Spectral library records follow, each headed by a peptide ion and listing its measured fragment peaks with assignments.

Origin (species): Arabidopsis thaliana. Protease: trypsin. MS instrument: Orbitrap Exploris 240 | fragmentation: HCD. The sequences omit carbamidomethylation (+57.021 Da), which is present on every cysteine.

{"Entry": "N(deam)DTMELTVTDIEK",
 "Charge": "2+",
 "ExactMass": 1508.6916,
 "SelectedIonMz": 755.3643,
 "peak_mz": [110.07,120.08,121.08,129.10,130.09,136.08,141.10,143.12,147.11,159.09,169.10,175.12,183.15,186.12,187.15,199.18,201.12,205.10,214.12,215.14,216.14,217.14,226.58,228.14,231.06,233.10,233.17,244.13,260.10,261.09,268.17,272.13,272.17,276.16,304.12,314.10,319.11,325.19,326.18,332.11,348.16,362.14,369.14,383.19,504.27,568.13,592.20,605.31,691.35,704.38,723.38,805.43,909.46,918.52,972.48,973.47,986.50,1024.48,1025.49,1029.54,1047.56,1101.52,1178.61,1248.61],
 "i": [45.5,100.0,32.4,42.3,14.2,55.0,11.5,30.9,30.7,57.0,13.0,30.4,17.0,18.5,15.8,15.2,15.7,18.3,11.8,25.6,17.8,11.8,28.8,13.8,42.5,15.3,12.1,14.2,12.9,12.1,11.0,12.9,16.4,13.0,12.4,41.7,13.8,14.9,20.5,55.8,16.4,11.7,12.7,15.3,16.4,11.1,12.6,39.2,12.2,19.1,10.6,67.5,11.1,60.7,11.5,11.2,15.1,14.6,16.9,11.8,58.4,17.1,22.4,14.5],
 "ion": ["","","","y1-H2O","y1-NH3","","","","y1","","","","","","","","","","","","","","","","b2","","","","","","","","","y2","a3","b3-H2O","","","","b3","","int(TME)","","","y4","","b5","y5","","y6","","y7","","y8","","","","","","","y9","","y10",""]}
Conf.: very likely, 90%

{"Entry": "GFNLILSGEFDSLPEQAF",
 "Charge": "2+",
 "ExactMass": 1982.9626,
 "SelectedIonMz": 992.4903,
 "peak_mz": [110.07,120.08,129.10,130.07,136.08,147.11,155.08,159.09,166.09,177.10,199.11,200.10,200.14,205.10,226.59,227.10,228.14,237.12,244.13,291.15,319.14,341.22,347.17,355.16,357.14,365.18,387.20,404.23,426.20,432.22,443.27,449.17,468.25,500.29,502.24,517.32,528.29,536.20,545.31,573.27,574.26,591.28,613.37,614.34,615.32,641.37,649.29,658.39,672.35,700.29,704.36,708.32,718.31,720.37,727.42,736.32,745.43,831.41,849.40,931.49,974.48,1233.64,1263.60,1399.80],
 "i": [14.1,61.1,6.6,6.7,17.2,8.0,8.3,13.3,40.0,12.0,16.3,15.9,11.1,11.5,24.5,47.0,12.4,14.3,27.5,6.8,53.1,9.0,20.5,95.3,7.0,21.6,13.7,22.3,51.3,51.1,5.4,5.3,5.7,26.0,6.6,10.5,18.3,9.2,27.8,12.7,16.1,100.0,11.7,5.4,6.2,6.3,13.8,10.6,6.3,5.5,9.0,5.2,11.3,30.4,7.6,8.0,6.7,9.3,7.7,6.2,5.3,6.9,6.1,5.7],
 "ion": ["","imm(F)","","","","","","","y1","a2","int(PE-CO)","int(QA)","int(NL-CO)","b2","","int(PE)","int(NL)","y2","","a3","b3","int(NLI)","y3-H2O","int(PEQ)","","y3","","a4","int(PEQA)","b4","","int(GEFD)","int(LPEQ)","","","a5","b5-NH3","","b5","y5-H2O","y5-NH3","y5","","","","b6-NH3","","b6","","","y6","","","","b7-H2O","","b7","","","b9","","","b12-NH3",""]}
Conf.: near certain, 99%